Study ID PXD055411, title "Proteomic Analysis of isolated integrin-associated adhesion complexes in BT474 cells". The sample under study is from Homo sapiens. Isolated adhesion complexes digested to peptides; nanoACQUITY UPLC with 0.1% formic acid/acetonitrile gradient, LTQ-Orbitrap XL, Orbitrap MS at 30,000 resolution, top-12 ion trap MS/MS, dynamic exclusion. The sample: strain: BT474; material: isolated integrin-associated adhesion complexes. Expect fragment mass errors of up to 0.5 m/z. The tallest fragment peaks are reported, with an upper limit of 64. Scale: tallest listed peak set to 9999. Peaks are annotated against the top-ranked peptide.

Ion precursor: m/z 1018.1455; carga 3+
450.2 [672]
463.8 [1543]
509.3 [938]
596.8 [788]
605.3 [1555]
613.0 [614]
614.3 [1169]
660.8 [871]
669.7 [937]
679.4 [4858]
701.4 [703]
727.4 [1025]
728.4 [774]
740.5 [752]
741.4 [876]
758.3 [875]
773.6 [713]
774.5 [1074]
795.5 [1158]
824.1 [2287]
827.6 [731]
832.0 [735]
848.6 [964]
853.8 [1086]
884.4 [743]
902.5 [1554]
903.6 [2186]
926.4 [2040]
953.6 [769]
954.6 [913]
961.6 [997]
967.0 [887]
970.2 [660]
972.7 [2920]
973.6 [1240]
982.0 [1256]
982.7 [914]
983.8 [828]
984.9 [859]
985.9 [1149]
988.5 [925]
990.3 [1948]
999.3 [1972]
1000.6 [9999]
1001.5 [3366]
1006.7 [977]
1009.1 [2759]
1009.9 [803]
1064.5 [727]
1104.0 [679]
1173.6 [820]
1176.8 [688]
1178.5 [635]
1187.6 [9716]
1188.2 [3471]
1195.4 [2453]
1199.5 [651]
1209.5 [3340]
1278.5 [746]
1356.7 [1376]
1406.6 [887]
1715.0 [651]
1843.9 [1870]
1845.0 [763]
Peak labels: nothing assigned
Candidate peptides: unidentified